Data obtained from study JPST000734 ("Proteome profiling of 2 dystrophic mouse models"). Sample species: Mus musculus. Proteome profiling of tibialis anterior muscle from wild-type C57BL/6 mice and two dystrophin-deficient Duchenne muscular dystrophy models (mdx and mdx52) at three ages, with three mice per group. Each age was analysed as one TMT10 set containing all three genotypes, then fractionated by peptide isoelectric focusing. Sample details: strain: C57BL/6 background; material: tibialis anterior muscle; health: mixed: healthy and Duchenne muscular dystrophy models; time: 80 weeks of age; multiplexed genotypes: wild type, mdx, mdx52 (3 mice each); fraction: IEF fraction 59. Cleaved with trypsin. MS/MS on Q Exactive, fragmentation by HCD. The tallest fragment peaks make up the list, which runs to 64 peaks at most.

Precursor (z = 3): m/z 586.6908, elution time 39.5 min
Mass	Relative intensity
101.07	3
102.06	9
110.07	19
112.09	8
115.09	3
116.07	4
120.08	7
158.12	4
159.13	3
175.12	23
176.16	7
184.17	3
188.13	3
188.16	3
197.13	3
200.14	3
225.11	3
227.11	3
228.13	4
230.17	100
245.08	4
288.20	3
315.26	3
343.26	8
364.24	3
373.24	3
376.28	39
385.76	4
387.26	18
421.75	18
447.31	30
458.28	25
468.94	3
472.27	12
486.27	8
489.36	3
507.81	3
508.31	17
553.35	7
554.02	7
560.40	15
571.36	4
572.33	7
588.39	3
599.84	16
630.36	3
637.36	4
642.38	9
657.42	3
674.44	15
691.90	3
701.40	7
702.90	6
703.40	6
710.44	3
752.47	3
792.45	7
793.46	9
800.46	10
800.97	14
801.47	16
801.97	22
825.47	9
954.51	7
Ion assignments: 102.06 is imm. E; 112.09 is imm. R-NH3; 230.17 is cleaved tag; 364.24 is b3^2; 376.28 is y1; 421.75 is b4^2; 447.31 is y2; 458.28 is b1; 486.27 is b5^2; 553.35 is b2-H2O; 560.40 is y3; 571.36 is b2; 599.84 is b7^2; 642.38 is y9-NH3^2; 657.42 is y4-NH3; 674.44 is y4; 691.90 is b9^2; 710.44 is b3-NH3; 825.47 is b4-NH3; 954.51 is b5-NH3
Top candidate: [+229.1629]-K[+100.0160]LRDEINLAK[+229.1629] (confidence 0.90)
Mods: a TMT 6/10/11-plex tag on the N-terminus, succinylation on K1 and a TMT 6/10/11-plex tag on K10; Bond coverage: 9 of 9; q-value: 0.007; Protein's organism: Mus musculus; Neutral mass: 1757.051 Da; Residues the ladder does not order: none